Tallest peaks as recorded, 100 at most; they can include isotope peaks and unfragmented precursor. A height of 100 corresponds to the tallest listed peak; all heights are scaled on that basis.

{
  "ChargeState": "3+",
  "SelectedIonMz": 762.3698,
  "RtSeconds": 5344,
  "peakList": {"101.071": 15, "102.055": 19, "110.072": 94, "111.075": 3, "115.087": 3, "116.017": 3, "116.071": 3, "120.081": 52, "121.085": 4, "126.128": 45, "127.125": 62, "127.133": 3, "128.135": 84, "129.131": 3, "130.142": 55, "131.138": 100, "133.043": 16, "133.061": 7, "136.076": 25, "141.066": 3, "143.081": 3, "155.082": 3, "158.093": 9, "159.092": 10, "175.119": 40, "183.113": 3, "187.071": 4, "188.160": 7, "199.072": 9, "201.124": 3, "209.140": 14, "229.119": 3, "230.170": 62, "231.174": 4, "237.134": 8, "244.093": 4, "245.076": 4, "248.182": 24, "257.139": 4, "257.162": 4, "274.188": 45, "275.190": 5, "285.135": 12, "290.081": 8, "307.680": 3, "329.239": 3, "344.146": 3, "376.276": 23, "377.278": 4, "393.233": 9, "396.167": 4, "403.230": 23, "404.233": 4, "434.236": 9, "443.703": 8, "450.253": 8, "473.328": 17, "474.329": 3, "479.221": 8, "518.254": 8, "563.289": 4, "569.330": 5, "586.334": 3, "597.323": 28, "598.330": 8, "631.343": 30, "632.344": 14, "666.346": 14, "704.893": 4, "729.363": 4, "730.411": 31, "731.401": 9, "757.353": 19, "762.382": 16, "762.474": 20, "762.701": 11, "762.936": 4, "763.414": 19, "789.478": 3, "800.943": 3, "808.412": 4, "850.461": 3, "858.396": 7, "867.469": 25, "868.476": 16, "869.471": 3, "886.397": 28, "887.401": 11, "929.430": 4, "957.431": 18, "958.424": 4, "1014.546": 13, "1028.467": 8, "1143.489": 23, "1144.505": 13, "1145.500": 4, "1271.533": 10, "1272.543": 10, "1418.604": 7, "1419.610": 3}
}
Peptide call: [TMT6plex]-YGFC[Carbamidomethyl]EAADQFHVLDEVR (0.99)
PTMs: a TMT 6/10/11-plex tag on the N-terminus and carbamidomethylation on C4; Precursor error: +3.9 ppm; Bonds covered: 16 of 16; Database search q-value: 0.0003; Protein match: Complement C8 gamma chain (C8G, A0ABI8AH58); Position in protein: 250-266
Assigned peaks: 101.07 is immonium Q; 102.06 is immonium E; 110.07 is immonium H; 111.08 is immonium H isotope; 115.09 is AA-28 internal; 120.08 is immonium F; 121.09 is immonium F isotope; 126.13 is reporter; 127.13 is reporter; 127.13 is reporter; 128.14 is reporter; 129.13 is reporter; 130.14 is reporter; 131.14 is reporter; 133.04 is immonium C(cam); 136.08 is immonium Y; 143.08 is AA internal; 158.09 is y1-17; 175.12 is y1; 187.07 is AD internal; 201.12 is LD-28 internal; 209.14 is HV-28 internal; 229.12 is LD internal; 230.17 is cleaved tag; 231.17 is cleaved tag isotope; 237.13 is HV internal; 244.09 is DQ internal; 245.08 is DE internal; 257.14 is FH-28 internal; 257.16 is y2-17; 274.19 is y2; 275.19 is y2 isotope; 285.14 is FH internal; 290.08 is C[Carbamidomethyl]E internal; 344.15 is DEV internal; 393.23 is b1; 403.23 is y3; 404.23 is y3 isotope; 434.24 is y7^2; 450.25 is b2; 518.25 is y4; 563.29 is y9-17^2; 569.33 is a3; 597.32 is b3; 598.33 is b3 isotope; 631.34 is y5; 632.34 is y5 isotope; 729.36 is a4; 730.41 is y6; 757.35 is b4; 858.40 is a5; 867.47 is y7; 868.48 is y7 isotope; 886.40 is b5; 887.40 is b5 isotope; 957.43 is b6; 1014.55 is y8; 1028.47 is b7; 1143.49 is b8; 1418.60 is b10; 1419.61 is b10 isotope

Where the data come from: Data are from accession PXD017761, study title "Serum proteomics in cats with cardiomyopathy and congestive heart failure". The sample under study is from Felis catus. Experimental condition: material: serum. Protease used: trypsin. Instrument = Q Exactive.